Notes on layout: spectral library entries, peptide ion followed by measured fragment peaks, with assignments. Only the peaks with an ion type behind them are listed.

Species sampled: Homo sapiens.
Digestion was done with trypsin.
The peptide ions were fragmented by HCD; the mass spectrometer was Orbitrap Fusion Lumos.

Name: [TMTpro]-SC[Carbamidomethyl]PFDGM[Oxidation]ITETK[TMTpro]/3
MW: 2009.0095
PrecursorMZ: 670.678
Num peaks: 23
203.102 8 internal-TE-CO
231.097 7 internal-TE
305.214 7 cleaved tag
320.090 7 internal-DGM[Oxidation]
360.155 18 internal-PFD
392.246 13 b1
417.176 14 internal-PFDG
451.320 50 y1
524.282 8 a2
534.266 10 b2-H2O
552.276 100 b2
552.367 78 y2
663.399 11 y3-H2O
681.409 46 y3
764.447 12 y4-H2O
768.403 13 a4
782.457 75 y4
796.397 30 b4
895.541 14 y5
911.424 36 b5
968.445 59 b6
1051.483 16 b7-CH4SO
1115.480 36 b7
Confidence in the match: almost certain, 99%